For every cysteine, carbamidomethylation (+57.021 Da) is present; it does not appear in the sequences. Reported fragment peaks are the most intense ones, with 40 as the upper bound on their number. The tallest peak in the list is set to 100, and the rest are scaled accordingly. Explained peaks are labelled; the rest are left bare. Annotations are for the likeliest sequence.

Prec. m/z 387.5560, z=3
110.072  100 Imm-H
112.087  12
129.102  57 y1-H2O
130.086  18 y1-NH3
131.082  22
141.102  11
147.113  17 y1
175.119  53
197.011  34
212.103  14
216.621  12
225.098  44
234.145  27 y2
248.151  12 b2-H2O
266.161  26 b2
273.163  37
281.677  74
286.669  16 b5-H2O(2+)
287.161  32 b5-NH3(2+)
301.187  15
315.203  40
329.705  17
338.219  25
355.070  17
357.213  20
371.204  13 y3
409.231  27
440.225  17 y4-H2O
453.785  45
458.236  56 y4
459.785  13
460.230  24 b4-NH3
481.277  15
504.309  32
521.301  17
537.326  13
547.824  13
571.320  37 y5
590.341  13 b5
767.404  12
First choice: HKPNLLSHSK
Est. probability: 99%
Also possible: none close
Chemical formula: C51H85N17O14
Mass error: -0.0 ppm
Share of listed intensity explained: 42%
Bonds covered: 6 of 9
Species: Homo sapiens
Observed mass: 1159.646 Da
Order not fixed by the main ion series: H1-K2, P3-L5

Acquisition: Organism of origin: Homo sapiens. Recorded for this sample: strain: HEK293; material: cells; fraction: 07. Proteins were cut into peptides with trypsin. These are HCD spectra.